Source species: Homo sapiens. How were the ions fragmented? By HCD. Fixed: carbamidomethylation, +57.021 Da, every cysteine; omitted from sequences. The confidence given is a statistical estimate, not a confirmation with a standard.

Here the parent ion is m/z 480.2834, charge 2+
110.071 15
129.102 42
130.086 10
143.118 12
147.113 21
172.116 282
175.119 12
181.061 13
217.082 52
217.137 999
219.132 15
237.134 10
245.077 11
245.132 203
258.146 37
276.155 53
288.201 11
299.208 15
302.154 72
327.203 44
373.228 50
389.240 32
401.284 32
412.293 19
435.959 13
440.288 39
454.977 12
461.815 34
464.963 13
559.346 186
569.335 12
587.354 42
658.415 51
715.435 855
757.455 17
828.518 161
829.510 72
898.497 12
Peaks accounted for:
mz,ion
147.11,y1
276.16,y2
389.24,y3
559.35,y5
658.42,y6
715.44,y7
828.52,y8
245.13,b2
302.15,b3
129.10,y1-H2O
130.09,y1-NH3
258.15,y2-H2O
217.14,a2
327.20,internal LGVG
Sequence: MLGVGLIEK
Posterior probability: 0.99
Modified residues: none
Calculated mass: 958.5521 Da
Share of listed intensity explained: 77%
Cleavages seen: 7 of 8
Precursor neutral mass: 958.552 Da
Order taken from the database: G5-L6